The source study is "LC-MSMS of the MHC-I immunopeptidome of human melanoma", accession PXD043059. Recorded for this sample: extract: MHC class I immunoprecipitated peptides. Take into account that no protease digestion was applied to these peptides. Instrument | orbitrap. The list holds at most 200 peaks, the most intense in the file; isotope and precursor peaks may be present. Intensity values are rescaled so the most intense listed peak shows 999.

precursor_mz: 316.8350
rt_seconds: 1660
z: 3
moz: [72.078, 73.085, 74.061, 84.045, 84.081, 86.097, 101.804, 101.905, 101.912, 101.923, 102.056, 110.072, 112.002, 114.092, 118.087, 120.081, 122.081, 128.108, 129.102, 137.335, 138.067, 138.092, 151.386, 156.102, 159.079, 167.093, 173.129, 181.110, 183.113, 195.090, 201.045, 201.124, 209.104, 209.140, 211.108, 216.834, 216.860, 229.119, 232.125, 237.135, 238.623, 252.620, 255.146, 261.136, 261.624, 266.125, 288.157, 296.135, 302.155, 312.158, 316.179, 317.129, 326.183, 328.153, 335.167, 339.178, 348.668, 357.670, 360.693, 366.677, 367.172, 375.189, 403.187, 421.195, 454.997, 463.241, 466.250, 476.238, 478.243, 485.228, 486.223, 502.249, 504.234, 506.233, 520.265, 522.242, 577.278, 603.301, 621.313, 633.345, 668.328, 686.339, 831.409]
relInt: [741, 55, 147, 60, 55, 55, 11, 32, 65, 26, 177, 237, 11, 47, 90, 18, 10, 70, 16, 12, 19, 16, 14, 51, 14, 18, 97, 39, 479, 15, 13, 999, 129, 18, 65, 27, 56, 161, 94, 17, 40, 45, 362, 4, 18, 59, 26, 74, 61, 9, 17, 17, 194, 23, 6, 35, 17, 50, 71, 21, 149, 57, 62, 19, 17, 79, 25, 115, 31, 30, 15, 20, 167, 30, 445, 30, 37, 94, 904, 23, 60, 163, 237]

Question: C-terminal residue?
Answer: V, that is, valine.

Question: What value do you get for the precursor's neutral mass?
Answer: Subtract 1.00728 from the m/z and multiply the result by 3: 947.483 Da.

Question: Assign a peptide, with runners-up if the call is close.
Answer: VEVTGHAHV (confidence 0.99)

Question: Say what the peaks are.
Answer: 74.061 imm(T), 84.045 imm(E-H2O), 102.056 imm(E), 110.072 imm(H), 118.087 y1, 159.079 TG internal, 181.110 HA-CO internal, 201.124 a2, 209.104 HA internal, 211.108 b2-H2O, 229.119 b2, 232.125 y4++, 237.135 y2-H2O, 255.146 y2, 266.125 GHA internal, 296.135 TGH internal, 302.155 y6-H2O++, 312.158 b6++, 326.183 y3, 360.693 y7++, 367.172 TGHA internal, 403.187 GHAH internal, 463.241 y4, 520.265 y5, 603.301 y6-H2O, 621.313 y6, 831.409 b8

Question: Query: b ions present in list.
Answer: b2, b6 and b8.

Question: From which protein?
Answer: E3 ubiquitin-protein ligase MGRN1 (MGRN1, O60291), residues 211 to 219.